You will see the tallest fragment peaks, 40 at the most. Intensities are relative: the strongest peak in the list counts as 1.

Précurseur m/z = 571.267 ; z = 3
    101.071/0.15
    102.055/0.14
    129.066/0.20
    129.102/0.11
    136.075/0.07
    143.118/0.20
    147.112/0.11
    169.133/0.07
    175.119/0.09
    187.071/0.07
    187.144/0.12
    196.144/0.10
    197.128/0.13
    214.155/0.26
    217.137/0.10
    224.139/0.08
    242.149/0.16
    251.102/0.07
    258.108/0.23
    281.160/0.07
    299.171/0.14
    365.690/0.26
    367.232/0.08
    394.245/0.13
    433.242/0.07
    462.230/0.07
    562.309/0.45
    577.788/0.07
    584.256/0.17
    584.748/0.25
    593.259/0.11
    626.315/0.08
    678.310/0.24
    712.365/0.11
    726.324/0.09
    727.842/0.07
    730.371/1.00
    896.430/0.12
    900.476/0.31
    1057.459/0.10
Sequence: AGEVGIQDDDHLEASR, 0.99
Mods: none | Elemental formula: C69H110N22O29 | Monoisotopic mass: 1710.7809 Da | Explained intensity: 28% | Cleavages seen: 7 of 15 | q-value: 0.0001 | Residues the ladder does not order: A1-G2, G5-I6, D8-L12, E13-S15
Peak annotations:
| m/z | ion |
|---|---|
| 584.75 | y10-NH3^2 |
| 678.31 | y12^2 |
| 258.11 | b3 |
| 129.07 | b2 |
| 584.26 | y10-H2O^2 |
| 101.07 | a2 |
| 102.06 | imm E |
| 593.26 | y10^2 |
| 1057.46 | y9 |
| 175.12 | y1 |
| 462.23 | y4 |
| 727.84 | y13^2 |
Likely also present: QLGLPAESAQK (2+, m/z 571.32): y1 147.11, b2 242.15, b3 299.17, y4 433.24, y7 730.37, y9 900.48

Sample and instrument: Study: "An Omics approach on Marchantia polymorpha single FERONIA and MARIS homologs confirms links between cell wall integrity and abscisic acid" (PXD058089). The sample under study is from Marchantia polymorpha. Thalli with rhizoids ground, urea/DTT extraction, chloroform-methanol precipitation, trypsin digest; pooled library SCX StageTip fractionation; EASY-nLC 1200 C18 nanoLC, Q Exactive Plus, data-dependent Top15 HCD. Sample conditions: run type: fraction series; material: thallus with rhizoids; pooled conditions: Tak-1, Tak-2, Mpfer-1, Mpmri-1; extract: strong cation exchange fractionation; fraction: SCX fraction 5. Digested with trypsin. The mass spectrometer used was Q Exactive Plus, with HCD as the fragmentation method.